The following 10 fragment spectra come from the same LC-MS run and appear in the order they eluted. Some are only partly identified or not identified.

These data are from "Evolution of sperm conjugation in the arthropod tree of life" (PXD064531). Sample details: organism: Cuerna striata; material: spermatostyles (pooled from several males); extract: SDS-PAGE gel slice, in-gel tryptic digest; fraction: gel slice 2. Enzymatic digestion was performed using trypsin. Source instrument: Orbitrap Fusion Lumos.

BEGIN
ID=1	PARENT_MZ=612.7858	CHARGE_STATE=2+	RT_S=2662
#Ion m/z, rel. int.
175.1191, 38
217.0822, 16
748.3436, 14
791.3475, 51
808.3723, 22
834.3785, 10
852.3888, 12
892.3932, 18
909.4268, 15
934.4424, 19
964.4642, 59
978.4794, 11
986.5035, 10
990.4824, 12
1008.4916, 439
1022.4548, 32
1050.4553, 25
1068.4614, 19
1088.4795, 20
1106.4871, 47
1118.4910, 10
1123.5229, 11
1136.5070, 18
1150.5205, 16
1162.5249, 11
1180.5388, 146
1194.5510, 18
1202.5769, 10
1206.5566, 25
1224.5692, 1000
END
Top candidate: unidentified
Observed mass: 1223.557 Da

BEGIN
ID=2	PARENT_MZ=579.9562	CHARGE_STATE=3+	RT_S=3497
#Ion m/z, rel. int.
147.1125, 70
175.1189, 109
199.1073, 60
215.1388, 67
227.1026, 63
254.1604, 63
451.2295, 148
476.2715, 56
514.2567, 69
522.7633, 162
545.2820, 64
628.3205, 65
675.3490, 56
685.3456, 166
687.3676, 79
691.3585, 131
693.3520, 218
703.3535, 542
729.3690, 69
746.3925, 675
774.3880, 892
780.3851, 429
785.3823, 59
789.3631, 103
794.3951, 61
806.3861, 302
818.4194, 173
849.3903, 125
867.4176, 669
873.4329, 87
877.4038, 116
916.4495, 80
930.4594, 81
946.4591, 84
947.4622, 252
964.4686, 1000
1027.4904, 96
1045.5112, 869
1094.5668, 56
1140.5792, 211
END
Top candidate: RPYQTGAPSSIEFER (moderate)
Observed mass: 1736.847 Da
Fragment assignments: y1 175.1189; b2 254.1604; y3 451.2295; b10-H2O²⁺ 514.2567; b4 545.2820; b5-H2O 628.3205; y5-H2O 675.3490; b6-H2O 685.3456; y5 693.3520; b6 703.3535; a7 746.3925; b7 774.3880; y6 780.3851; y7 867.4176; y8-H2O 946.4591; y8 964.4686; b10-H2O 1027.4904; b10 1045.5112; b11-H2O 1140.5792

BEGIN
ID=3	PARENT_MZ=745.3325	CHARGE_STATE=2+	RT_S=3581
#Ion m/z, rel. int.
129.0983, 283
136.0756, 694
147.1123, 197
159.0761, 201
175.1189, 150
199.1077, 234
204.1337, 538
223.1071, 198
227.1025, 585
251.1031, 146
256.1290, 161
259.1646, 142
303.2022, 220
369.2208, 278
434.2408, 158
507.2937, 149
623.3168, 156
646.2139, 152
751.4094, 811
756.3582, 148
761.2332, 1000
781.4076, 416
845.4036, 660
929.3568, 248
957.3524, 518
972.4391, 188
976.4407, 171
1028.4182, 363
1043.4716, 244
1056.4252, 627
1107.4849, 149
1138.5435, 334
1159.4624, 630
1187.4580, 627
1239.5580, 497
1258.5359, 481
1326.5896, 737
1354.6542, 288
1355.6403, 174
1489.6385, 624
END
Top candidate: YSGGGSDDPVVMVGK with a sodium ion in place of a proton (+21.982 Da); the site is not settled (strong)
Observed mass: 1488.650 Da
Fragment assignments: immonium Y 136.0756; y1 147.1123; y2 204.1337; a2 223.1071; b2 251.1031; y3 303.2022; y4 434.2408; b8 761.2332; a10 929.3568; b10 957.3524; b11 1056.4252; a12 1159.4624; b12 1187.4580; y13 1239.5580; y14 1326.5896

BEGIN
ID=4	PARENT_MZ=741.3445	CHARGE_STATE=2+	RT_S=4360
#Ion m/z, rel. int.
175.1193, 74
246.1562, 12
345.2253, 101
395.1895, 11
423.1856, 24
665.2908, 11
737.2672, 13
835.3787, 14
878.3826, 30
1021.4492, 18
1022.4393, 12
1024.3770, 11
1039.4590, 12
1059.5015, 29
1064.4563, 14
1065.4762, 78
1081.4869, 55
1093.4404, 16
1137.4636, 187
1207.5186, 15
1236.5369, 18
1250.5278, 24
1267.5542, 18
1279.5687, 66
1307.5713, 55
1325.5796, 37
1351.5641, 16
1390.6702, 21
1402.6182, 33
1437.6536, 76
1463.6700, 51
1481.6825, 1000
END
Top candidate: LTGEWGPVC[Carbamidomethyl]DVAR plus a sodium ion in place of a proton (+21.982 Da), site not determined (strong)
Observed mass: 1480.674 Da
Fragment assignments: y1 175.1193; y2 246.1562; y3 345.2253; a4 395.1895; b4 423.1856; b9 1022.4393; y9 1059.5015; b10 1137.4636; b11 1236.5369; y11-NH3 1250.5278; y11 1267.5542; a12 1279.5687; b12 1307.5713; y12-NH3 1351.5641; precursor 1481.6825

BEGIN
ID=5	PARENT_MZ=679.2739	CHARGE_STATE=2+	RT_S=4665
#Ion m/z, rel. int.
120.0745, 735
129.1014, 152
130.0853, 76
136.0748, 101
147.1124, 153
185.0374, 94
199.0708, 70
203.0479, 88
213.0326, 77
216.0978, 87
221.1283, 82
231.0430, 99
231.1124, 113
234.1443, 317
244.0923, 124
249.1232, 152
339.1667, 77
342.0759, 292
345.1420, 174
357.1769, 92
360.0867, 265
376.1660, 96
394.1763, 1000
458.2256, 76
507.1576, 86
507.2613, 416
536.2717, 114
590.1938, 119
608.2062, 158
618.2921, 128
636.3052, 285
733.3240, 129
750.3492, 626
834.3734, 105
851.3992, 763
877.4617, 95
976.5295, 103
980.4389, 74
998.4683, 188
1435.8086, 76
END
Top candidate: C[Pyro-carbamidomethyl]SEFTNEIC[Carbamidomethyl]SK (moderate)
Observed mass: 1356.533 Da
Fragment assignments: y1-H2O 129.1014; y1-NH3 130.0853; y1 147.1124; a2 203.0479; b2-H2O 213.0326; internal TN 216.0978; internal FT-CO 221.1283; b2 231.0430; internal FT-H2O 231.1124; y2 234.1443; internal NE 244.0923; internal FT 249.1232; internal NEI-H2O 339.1667; b3-H2O 342.0759; internal TNE 345.1420; internal NEI 357.1769; b3 360.0867; y3-H2O 376.1660; y3 394.1763; internal TNEI 458.2256; b4 507.1576; y4 507.2613; b5-H2O 590.1938; b5 608.2062; y5-H2O 618.2921; y5 636.3052; y6-NH3 733.3240; y6 750.3492; y7-NH3 834.3734; y7 851.3992; y8 998.4683

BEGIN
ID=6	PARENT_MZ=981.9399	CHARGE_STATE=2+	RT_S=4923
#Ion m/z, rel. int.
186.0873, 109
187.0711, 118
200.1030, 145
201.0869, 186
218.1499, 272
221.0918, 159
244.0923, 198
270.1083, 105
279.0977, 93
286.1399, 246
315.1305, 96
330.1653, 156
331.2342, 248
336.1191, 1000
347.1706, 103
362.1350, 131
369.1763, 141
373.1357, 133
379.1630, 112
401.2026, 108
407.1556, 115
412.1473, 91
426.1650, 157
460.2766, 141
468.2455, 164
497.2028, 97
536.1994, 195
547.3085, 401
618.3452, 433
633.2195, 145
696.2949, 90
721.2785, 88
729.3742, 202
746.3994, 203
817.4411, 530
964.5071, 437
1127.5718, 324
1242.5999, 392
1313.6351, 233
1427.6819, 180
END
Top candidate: YGDAENAN[Deamidated]YFAQASELAK (very strong)
Modifications: deamidation on N8
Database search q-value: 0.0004
Observed mass: 1961.865 Da
Fragment assignments: internal NA 186.0873; internal DA 187.0711; internal AQ 200.1030; internal AE 201.0869; y2 218.1499; b2 221.0918; internal EN 244.0923; internal N[Deamidated]Y 279.0977; internal AEN 315.1305; internal SEL 330.1653; y3 331.2342; b3 336.1191; internal FAQ 347.1706; internal GDAE 373.1357; a4 379.1630; internal ASEL 401.2026; b4 407.1556; internal N[Deamidated]YF 426.1650; y4 460.2766; internal AN[Deamidated]YF 497.2028; b5 536.1994; y5 547.3085; y6 618.3452; b6-NH3 633.2195; b7 721.2785; y7-NH3 729.3742; y7 746.3994; y8 817.4411; y9 964.5071; y10 1127.5718; y11 1242.5999; y12 1313.6351; y13 1427.6819

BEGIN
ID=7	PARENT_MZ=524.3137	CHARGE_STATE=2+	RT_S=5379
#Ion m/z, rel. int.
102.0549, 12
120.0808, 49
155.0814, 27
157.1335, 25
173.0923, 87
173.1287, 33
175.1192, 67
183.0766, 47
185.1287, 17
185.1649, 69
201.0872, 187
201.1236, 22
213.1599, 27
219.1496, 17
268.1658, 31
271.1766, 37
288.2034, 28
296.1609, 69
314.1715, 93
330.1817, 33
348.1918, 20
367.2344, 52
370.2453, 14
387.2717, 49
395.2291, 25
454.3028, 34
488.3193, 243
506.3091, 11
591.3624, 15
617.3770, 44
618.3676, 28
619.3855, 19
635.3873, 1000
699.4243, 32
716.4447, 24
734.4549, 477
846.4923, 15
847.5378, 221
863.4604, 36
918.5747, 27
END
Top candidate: unassigned
Observed mass: 1046.613 Da

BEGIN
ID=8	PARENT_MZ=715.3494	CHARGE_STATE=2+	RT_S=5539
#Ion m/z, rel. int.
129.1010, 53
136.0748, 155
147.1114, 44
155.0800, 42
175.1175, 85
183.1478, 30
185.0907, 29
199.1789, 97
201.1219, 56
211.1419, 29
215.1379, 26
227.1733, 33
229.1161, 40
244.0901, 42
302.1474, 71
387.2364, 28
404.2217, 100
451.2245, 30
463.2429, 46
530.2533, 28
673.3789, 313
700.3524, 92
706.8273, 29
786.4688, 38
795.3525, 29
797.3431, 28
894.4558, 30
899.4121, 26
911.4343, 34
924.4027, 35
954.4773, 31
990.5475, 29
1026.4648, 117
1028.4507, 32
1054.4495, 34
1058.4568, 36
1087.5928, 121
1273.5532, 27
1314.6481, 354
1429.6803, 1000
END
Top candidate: DLGVEYVIDATGR + a sodium ion in place of a proton (+21.982 Da) (site open) (strong)
Observed mass: 1428.684 Da
Fragment assignments: immonium Y 136.0748; y1 175.1175; a2 201.1219; b2 229.1161; y4 404.2217; precursor-NH3²⁺ 706.8273; y8 894.4558; b8 911.4343; b9 1026.4648; y9-NH3 1028.4507; y12 1314.6481; precursor 1429.6803

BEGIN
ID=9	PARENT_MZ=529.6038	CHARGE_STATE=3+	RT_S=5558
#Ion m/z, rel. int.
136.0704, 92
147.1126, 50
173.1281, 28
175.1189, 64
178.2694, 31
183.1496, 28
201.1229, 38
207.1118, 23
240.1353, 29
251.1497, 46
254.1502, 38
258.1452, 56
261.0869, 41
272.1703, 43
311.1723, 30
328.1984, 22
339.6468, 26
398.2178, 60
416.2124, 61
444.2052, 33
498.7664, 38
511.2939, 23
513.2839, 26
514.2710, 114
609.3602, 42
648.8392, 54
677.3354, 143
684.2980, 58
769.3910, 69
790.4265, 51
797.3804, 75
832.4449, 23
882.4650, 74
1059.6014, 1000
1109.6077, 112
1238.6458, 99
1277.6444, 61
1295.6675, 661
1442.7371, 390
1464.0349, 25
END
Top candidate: unidentified
Observed mass: 1585.790 Da

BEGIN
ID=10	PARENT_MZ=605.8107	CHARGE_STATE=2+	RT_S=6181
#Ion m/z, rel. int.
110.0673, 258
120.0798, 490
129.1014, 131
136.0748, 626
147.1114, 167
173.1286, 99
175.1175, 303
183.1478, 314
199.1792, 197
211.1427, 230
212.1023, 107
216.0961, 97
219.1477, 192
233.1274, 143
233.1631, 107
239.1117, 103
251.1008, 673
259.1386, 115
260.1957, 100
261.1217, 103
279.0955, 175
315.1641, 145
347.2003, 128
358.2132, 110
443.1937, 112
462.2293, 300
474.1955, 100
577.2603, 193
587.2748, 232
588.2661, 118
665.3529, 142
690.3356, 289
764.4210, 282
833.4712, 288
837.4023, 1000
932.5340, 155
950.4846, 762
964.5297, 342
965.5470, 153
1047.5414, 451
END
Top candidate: YPLFLDFAN[Ammonia-loss]K (moderate)
Observed mass: 1209.607 Da
Fragment assignments: immonium F 120.0798; y1-H2O 129.1014; immonium Y 136.0748; y1 147.1114; internal PL-CO 183.1478; internal PL 211.1427; a2 233.1274; b2 261.1217; y3 315.1641; y4 462.2293; y5 577.2603; y6 690.3356; y7 837.4023; y8 950.4846; y9 1047.5414